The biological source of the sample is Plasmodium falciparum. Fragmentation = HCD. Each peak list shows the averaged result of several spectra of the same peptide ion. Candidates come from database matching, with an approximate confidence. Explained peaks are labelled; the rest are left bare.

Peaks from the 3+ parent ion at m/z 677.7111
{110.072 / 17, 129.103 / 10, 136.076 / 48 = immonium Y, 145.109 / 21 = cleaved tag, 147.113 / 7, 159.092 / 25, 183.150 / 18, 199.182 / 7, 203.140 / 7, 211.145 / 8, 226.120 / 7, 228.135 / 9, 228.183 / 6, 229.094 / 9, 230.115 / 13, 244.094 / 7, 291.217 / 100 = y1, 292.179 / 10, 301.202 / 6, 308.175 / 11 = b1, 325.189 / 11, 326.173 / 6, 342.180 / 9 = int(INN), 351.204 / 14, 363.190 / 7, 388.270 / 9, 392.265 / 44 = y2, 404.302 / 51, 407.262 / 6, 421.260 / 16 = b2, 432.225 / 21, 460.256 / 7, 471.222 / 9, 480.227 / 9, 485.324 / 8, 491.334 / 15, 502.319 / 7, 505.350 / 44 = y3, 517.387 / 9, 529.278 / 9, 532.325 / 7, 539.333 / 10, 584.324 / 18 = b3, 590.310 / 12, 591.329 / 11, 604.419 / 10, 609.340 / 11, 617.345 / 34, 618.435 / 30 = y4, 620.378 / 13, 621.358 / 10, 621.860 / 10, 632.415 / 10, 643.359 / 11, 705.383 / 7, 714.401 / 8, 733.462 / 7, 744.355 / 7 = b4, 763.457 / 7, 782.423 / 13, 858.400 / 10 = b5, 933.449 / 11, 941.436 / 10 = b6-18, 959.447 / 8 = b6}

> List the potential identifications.
[+144.1021]-YIYC[+57.0215]NTINNLILTK[+144.1021]
Certainty: confident

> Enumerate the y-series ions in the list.
y1, y2, y3 and y4.

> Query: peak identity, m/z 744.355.
m/z 744.355, ion b4, the first 4 residues (YIYC), charge 1+.

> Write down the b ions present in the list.
b1, b2, b3, b4, b5 and b6.